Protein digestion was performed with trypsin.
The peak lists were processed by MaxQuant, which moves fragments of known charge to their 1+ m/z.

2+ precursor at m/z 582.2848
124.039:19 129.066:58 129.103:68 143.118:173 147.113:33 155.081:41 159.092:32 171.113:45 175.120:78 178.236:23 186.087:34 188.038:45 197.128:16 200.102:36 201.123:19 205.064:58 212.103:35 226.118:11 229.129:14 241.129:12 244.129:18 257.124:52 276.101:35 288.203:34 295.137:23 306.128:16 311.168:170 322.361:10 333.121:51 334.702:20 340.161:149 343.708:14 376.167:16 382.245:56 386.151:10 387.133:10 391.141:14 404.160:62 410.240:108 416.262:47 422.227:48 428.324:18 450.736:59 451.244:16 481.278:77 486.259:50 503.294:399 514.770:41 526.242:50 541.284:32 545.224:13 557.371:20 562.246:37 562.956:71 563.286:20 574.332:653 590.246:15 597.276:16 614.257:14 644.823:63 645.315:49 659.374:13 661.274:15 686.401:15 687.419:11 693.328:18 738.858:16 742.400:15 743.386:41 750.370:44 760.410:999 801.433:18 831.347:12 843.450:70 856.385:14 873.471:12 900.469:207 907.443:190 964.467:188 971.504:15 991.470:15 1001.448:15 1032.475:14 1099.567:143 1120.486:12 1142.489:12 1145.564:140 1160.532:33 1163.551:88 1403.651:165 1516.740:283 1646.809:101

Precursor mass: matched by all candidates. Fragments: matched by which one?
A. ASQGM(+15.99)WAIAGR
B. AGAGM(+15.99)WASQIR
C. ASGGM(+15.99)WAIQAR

Best fit: B

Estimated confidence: 0.99
Fragment assignments:
* 175.120 = y1 +R
* 288.203 = y2 +I
* 416.262 = y3 +Q
* 503.294 = y4 +S
* 574.332 = y5 +A
* 760.410 = y6 +W
* 907.443 = y7 +M(+15.99)
* 964.467 = y8 +G
* 129.066 = b2 +AG
* 200.102 = b3 +A
* 257.124 = b4 +G
* 404.160 = b5 +M(+15.99)
* 590.246 = b6 +W
* 661.274 = b7 +A
* 742.400 = y6-H2O
* 743.386 = y6-NH3
* 843.450 = y7-CH4SO
* 900.469 = y8-CH4SO
* 971.504 = y9-CH4SO
* 340.161 = b5-CH4SO
* 386.151 = b5-H2O
* 526.242 = b6-CH4SO
* 597.276 = b7-CH4SO
* 229.129 = a4
* 376.167 = a5
* 562.246 = a6
* 186.087 = int GAG
* 205.064 = int GM(+15.99)
* 276.101 = int AGM(+15.99)
* 333.121 = int GAGM(+15.99)
* 391.141 = int GM(+15.99)W
* 159.092 = Imm-W